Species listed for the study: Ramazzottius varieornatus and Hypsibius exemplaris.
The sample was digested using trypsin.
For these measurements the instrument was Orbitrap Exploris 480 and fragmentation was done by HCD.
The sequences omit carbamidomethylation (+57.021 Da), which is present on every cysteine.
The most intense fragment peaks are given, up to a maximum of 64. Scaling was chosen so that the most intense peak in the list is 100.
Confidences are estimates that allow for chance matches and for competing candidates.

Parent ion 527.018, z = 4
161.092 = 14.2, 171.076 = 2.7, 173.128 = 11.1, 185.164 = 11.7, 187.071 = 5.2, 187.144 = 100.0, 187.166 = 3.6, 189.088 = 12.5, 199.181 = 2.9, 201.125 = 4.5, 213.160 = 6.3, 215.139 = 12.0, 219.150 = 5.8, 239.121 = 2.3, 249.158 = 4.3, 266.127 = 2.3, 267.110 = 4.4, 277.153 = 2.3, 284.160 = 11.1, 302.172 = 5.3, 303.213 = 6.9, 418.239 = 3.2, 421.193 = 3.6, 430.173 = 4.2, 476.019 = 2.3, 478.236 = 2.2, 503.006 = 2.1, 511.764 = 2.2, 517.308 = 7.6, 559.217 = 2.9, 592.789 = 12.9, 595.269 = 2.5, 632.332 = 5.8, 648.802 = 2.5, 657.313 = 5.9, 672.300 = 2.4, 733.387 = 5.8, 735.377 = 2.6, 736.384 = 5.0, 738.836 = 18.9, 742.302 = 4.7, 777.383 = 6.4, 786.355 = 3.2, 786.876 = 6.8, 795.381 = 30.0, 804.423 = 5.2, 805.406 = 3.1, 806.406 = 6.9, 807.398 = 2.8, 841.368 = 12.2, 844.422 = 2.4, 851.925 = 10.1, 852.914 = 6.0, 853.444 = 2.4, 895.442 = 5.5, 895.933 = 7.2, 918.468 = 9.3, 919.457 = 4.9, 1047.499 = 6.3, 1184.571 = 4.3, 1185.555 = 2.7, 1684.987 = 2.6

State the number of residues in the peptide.
Number of residues: 18.

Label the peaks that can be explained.
int. TS-CO = 161.092 | int. TS-H2O = 171.076 | int. SI-CO = 173.128 | a2 = 187.144 | int. TS = 189.088 | int. SI = 201.125 | b2 = 215.139 | int. LY-CO = 249.158 | int. EH = 267.110 | int. LY = 277.153 | int. ITS-H2O = 284.160 | int. ITS = 302.172 | y2 = 303.213 | y3 = 418.239 | int. YEH = 430.173 | y4 = 517.308 | int. YEHE = 559.217 | y10++ = 592.789 | y5 = 632.332 | y11-NH3++ = 648.802 | y11++ = 657.313 | y6 = 733.387 | y12++ = 738.836 | b14-NH3++ = 786.355 | y13-NH3++ = 786.876 | y13++ = 795.381 | y7 = 804.423 | b15++ = 844.422 | y14++ = 851.925 | y15++ = 895.442 | y8 = 918.468 | y9 = 1047.499 | y10 = 1184.571

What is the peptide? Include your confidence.
TITSILYEHENATDVDRK
P(correct): 0.99

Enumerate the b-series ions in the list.
b2 and b15.

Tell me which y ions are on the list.
y2, y3, y4, y5, y6, y7, y8, y9, y10, y11, y12, y13, y14 and y15.

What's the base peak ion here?
mz=187.144; ion=a2; description=the first 2 residues (TI), charge 1+, minus CO